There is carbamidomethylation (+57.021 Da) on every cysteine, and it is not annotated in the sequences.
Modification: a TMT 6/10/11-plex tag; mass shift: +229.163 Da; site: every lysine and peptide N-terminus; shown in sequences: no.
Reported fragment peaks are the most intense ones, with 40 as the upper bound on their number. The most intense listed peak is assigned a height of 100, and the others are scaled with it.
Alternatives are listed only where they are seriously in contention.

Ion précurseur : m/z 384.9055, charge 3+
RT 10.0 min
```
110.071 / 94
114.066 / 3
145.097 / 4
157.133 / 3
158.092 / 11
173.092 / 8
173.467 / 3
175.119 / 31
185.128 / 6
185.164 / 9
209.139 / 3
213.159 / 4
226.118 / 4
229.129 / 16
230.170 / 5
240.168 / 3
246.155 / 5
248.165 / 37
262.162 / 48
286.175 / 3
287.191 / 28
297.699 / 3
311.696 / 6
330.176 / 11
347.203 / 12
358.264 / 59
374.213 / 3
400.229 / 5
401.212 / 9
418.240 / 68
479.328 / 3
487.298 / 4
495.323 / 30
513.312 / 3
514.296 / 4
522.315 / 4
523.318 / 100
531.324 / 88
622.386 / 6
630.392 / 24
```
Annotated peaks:
y1	175.119
y2	246.155
y3	347.203
y4	418.240
y5	531.324
y6	630.392
b1	287.191
b3	523.318
b3++	262.162
b4	622.386
b4++	311.696
y1-NH3	158.092
y2-NH3	229.129
y3-NH3	330.176
y4-H2O	400.229
y4-NH3	401.212
y5-H2O	513.312
y5-NH3	514.296
a2	358.264
a3	495.323
int. AT-CO	145.097
int. IA-CO	157.133
int. AT	173.092
int. IA	185.128
int. VI-CO	185.164
int. VI	213.159
int. IAT	286.175
H immonium	110.071
intact tag	230.170
Candidates:
#1 GVHVIATAR | confident, 99%
PTMs: only the fixed ones; Theoretical neutral mass: 1151.6978 Da; From protein: Acylglycerone-phosphate reductase-like protein (CTHT_0037250, G0S7W7); Protein positions: 32-40; Precursor neutral mass: 1151.695 Da

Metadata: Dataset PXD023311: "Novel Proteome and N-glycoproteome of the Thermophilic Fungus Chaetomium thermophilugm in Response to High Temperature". Sample source (organism): Thermochaetoides thermophila. The study asks how the thermophilic fungus Chaetomium thermophilum adapts to high temperature. Mycelia grown for 3 days at the minimum, optimum and maximum growth temperatures (30, 50 and 55 °C) were compared by TMT-labelled quantitative proteomics and HILIC-enriched N-glycoproteomics. Experimental condition: strain: CGMCC 3.17990; material: mycelium; medium: CCM medium; time: 3 days growth; temperature: 30, 50 and 55 °C mixed in one TMT set; fraction: 6. Protease for the digest: trypsin. Acquisition: HCD on Q Exactive Plus.